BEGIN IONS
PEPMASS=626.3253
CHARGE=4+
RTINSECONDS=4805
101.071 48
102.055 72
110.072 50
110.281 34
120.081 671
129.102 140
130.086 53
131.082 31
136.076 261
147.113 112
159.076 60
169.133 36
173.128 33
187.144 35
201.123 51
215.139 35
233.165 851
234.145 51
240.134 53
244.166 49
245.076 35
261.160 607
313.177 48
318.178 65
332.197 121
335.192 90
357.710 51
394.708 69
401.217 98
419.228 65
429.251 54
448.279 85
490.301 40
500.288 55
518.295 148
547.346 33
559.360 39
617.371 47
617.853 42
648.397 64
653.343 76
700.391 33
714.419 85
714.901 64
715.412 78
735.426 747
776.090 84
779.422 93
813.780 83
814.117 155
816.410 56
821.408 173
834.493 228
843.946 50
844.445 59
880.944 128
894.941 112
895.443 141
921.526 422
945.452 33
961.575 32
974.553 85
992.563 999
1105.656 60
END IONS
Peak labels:
| m/z | ion |
|---|---|
| 147.11 | y1 +K |
| 261.16 | y2 +N |
| 131.08 | y2²⁺ |
| 318.18 | y3 +G |
| 518.30 | y5 +SI |
| 617.37 | y6 +V |
| 714.42 | y7 +P |
| 357.71 | y7²⁺ |
| 714.90 | y13²⁺ |
| 779.42 | y14²⁺ +E |
| 843.95 | y15²⁺ +E |
| 653.34 | b5 |
| 816.41 | b6 +Y |
| 945.45 | b7 +E |
| 821.41 | b13²⁺ |
| 894.94 | b14²⁺ +F |
| 129.10 | y1-H2O |
| 130.09 | y1-NH3 |
| 500.29 | y5-H2O |
| 844.45 | y8-NH3 |
| 102.06 | imm(E) |
| 120.08 | imm(F) |
| 136.08 | imm(Y) |
| 895.44 | b14²⁺+i |
Best hit: YGRLYYEESLRPNFPVSIGNK, very high, 99%
Modifications: none
Molecular formula: C115H172N30O33
Cleavages seen: 11 of 20
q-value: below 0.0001
Stretches of unproven order: Y1-Y5, S9-N13, S17-I18
Probably co-isolated: FLASVSTVLTSK [z=2] - y2 234.15, b3 332.20, y3 335.19, b4 419.23, y4 448.28, y5 547.35, y6 648.40, y7 735.43, y8 834.49, y9 921.53, y10 992.56, y11 1105.66

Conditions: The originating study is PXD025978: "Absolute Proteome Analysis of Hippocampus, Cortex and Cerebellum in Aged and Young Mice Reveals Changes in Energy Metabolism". Organism of origin: Mus musculus. Experimental condition: strain: C57BL/10J; extract: SDS lysate, MED FASP LysC and trypsin digest. Protein digestion was performed with trypsin. Measured on Q Exactive HF (HCD).